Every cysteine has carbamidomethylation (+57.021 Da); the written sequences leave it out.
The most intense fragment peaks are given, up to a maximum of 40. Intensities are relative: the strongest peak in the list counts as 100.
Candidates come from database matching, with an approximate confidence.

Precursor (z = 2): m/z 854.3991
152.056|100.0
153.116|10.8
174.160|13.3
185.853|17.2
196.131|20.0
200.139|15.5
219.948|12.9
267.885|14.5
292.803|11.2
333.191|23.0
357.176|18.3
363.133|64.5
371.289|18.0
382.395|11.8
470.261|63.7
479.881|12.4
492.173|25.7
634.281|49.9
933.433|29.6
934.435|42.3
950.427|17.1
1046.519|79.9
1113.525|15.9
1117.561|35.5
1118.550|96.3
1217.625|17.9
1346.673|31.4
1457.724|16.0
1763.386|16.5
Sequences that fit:
* M(+15.99)SQEVAIDALGDEWK (confidence 0.99)
Mods: oxidation on M1
Cleavages seen: 7 of 14
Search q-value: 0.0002
From protein: Small ribosomal subunit protein eS6 (rps-6, Q9NEN6)
Species: Caenorhabditis elegans
Residues the ladder does not order: M1-Q3, D8-L10, G11-E13, W14-K15
Assigned peaks:
152.056|100.0 = unassigned
153.116|10.8 = unassigned
174.160|13.3 = unassigned
185.853|17.2 = unassigned
196.131|20.0 = unassigned
200.139|15.5 = unassigned
219.948|12.9 = unassigned
267.885|14.5 = unassigned
292.803|11.2 = unassigned
333.191|23.0 = y2+
357.176|18.3 = internal QEV
363.133|64.5 = b3+
371.289|18.0 = unassigned
382.395|11.8 = unassigned
470.261|63.7 = unassigned
479.881|12.4 = unassigned
492.173|25.7 = b4+
634.281|49.9 = y5+
933.433|29.6 = y8+
934.435|42.3 = unassigned
950.427|17.1 = unassigned
1046.519|79.9 = y9+
1113.525|15.9 = b11-H2O+
1117.561|35.5 = y10+
1118.550|96.3 = unassigned
1217.625|17.9 = unassigned
1346.673|31.4 = unassigned
1457.724|16.0 = unassigned
1763.386|16.5 = unassigned

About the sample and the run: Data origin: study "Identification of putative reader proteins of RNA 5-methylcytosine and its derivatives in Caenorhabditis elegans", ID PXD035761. Sample source (organism): Caenorhabditis elegans. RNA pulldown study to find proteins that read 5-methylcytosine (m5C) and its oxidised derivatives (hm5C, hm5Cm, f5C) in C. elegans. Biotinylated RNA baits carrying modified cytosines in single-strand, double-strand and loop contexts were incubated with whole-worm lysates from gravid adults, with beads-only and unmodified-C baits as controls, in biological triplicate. The sample: material: whole worm lysate, RNA bait pulldown; time: gravid adult; medium: NGM plates with E. coli HB101. The peptides result from digestion with trypsin. Note that the instrument was Q Exactive. The peak lists were processed by MaxQuant, which moves fragments of known charge to their 1+ m/z.